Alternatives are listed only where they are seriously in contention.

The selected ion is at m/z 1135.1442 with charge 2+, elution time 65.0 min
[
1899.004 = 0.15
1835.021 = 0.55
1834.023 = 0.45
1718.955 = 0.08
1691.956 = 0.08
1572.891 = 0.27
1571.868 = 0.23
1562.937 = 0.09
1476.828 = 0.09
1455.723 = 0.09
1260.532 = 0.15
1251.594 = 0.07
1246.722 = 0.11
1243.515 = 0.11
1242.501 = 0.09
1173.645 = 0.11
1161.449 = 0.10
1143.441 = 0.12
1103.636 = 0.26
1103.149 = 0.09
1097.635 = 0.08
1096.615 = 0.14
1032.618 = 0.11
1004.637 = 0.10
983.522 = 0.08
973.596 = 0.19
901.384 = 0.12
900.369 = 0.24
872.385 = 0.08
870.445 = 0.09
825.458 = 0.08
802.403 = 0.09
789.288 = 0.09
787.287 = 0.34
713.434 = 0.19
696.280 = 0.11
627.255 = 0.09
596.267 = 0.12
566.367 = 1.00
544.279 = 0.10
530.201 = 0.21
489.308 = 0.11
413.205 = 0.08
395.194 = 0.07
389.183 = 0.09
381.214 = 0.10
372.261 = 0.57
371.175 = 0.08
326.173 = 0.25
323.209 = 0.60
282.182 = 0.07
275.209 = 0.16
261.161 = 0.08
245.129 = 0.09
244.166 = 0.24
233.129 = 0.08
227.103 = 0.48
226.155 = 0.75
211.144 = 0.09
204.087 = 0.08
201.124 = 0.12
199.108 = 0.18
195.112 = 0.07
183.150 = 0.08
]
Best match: M[+15.9949]LRPLNELLPLAYIEDPKK - 0.90
Mods: oxidation on M1
Calculated mass: 2268.2552 Da
Cleavages seen: 5 of 18
Measured neutral mass: 2268.274 Da
Order taken from the database: M1-E7, P10-D16
Matched peaks: 275.209 (y2) | 372.261 (y3) | 1173.645 (y10) | 870.445 (b7) | 983.522 (b8) | 1096.615 (b9) | 1835.021 (y16-H2O) | 1032.618 (b9-CH4SO) | 233.129 (a2)

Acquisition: Digestion: trypsin. Measured on Q Exactive (HCD).